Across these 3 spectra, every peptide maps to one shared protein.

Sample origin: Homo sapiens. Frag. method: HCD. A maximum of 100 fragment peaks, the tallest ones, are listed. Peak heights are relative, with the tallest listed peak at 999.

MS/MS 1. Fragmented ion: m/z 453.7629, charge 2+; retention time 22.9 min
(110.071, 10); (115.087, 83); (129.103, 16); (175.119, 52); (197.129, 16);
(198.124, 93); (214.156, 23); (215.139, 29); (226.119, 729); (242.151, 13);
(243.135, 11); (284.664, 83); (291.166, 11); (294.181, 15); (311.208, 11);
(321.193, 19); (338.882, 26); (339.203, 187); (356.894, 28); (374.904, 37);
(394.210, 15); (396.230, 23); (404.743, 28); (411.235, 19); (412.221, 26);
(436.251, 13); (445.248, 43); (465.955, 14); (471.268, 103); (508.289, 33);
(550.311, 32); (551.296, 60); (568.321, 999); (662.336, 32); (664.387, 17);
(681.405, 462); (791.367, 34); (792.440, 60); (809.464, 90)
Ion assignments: y(1) = 175.119, a(2) = 198.124, int QL-CO = 214.156, b(2) = 226.119, int QL = 242.151, y(5)++ = 284.664, a(3) = 311.208, b(3)-H2O = 321.193, b(3) = 339.203, int PPAQ = 394.210, parent-NH3++ = 445.248, y(4) = 471.268, y(5)-NH3 = 551.296, y(5) = 568.321, y(6) = 681.405, y(7)-NH3 = 792.440, y(7) = 809.464
Potential peptides:
1. PQLPPAQR 99%

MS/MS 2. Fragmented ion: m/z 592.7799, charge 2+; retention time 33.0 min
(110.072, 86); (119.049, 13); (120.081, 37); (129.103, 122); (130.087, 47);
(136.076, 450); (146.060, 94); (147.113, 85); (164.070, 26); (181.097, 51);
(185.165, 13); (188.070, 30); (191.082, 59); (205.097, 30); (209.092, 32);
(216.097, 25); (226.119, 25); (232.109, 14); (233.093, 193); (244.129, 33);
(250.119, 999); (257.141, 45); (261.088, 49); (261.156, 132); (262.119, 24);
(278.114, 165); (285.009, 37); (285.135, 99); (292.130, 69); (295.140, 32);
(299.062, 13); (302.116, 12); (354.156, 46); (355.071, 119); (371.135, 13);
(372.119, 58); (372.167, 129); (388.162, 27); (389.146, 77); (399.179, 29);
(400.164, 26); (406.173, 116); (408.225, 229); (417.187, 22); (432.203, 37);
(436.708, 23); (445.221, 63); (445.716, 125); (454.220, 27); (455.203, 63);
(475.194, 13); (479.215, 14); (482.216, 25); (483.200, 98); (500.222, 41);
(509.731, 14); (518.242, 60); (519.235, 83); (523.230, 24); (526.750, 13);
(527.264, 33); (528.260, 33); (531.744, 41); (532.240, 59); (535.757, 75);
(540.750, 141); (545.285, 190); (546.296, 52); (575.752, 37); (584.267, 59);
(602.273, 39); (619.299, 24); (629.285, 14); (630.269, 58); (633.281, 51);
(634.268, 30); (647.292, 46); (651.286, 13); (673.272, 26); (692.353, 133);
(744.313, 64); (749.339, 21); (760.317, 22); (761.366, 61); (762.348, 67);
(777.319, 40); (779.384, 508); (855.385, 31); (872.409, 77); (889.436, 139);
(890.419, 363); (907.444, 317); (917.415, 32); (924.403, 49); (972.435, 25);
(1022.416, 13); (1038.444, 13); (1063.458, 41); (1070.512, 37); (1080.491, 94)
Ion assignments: Imm-H = 110.072, Imm-F = 120.081, y(1)-H2O = 129.103, y(1)-NH3 = 130.087, Imm-Y = 136.076, y(1) = 147.113, int QS = 216.097, y(2)-NH3 = 244.129, a(2) = 250.119, int FH-CO = 257.141, b(2)-NH3 = 261.088, y(2) = 261.156, int FN = 262.119, b(2) = 278.114, int FH = 285.135, int YQ = 292.130, int SFH-H2O = 354.156, int SFH = 372.167, b(3)-H2O = 388.162, b(3)-NH3 = 389.146, int HFN = 399.179, b(3) = 406.173, y(3) = 408.225, int FHF = 432.203, y(7)-H2O++ = 445.221, y(7)-NH3++ = 445.716, b(4)-H2O = 475.194, int QSFH = 500.222, int SFHF = 519.235, y(8)-H2O++ = 526.750, y(4)-NH3 = 528.260, y(8)++ = 535.757, y(4) = 545.285, parent-NH3++ = 584.267, y(5) = 692.353, y(6) = 779.384, y(7)-H2O = 889.436, y(7)-NH3 = 890.419, y(7) = 907.444, b(7) = 924.403, b(8) = 1038.444, y(8) = 1070.512
Potential peptides:
1. NYQSFHFNK 99%

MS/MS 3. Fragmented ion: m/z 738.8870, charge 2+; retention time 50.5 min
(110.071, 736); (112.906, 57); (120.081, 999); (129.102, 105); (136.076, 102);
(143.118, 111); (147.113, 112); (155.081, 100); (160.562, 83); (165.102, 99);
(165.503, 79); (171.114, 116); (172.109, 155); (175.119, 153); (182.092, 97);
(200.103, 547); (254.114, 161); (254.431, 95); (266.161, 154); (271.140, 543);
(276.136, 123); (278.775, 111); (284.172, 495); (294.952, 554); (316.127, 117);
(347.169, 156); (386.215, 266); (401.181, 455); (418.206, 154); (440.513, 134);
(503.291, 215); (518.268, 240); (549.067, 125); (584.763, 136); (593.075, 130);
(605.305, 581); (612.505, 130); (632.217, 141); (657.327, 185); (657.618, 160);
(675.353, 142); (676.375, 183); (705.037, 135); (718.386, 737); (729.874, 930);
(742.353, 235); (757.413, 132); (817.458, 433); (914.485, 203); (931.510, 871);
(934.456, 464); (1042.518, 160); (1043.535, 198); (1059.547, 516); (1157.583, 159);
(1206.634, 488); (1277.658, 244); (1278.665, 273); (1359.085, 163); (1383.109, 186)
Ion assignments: Imm-H = 110.071, Imm-F = 120.081, y(1)-H2O = 129.102, y(1) = 147.113, a(2) = 172.109, b(2)-H2O = 182.092, b(2) = 200.103, b(3)-NH3 = 254.114, y(2)-H2O = 266.161, b(3) = 271.140, int FQ = 276.136, y(2) = 284.172, int AFQ = 347.169, b(4)-NH3 = 401.181, b(4) = 418.206, y(4) = 518.268, y(5) = 605.305, b(12)-NH3++ = 657.327, y(6) = 718.386, parent-H2O++ = 729.874, b(7)-NH3 = 742.353, y(7) = 817.458, y(8)-NH3 = 914.485, y(8) = 931.510, y(9)-NH3 = 1042.518, y(9) = 1059.547, y(10) = 1206.634, y(11) = 1277.658, y(11) isotope = 1278.665
Potential peptides:
1. QAAFQNVISSFHK 99%

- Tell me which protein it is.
  Neuromedin-U receptor 2 (NMUR2, Q9GZQ4).

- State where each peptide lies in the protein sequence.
  QAAFQNVISSFHK (335-347), PQLPPAQR (355-362), NYQSFHFNK (406-414).

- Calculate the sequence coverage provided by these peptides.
  30 of its 415 residues (7%).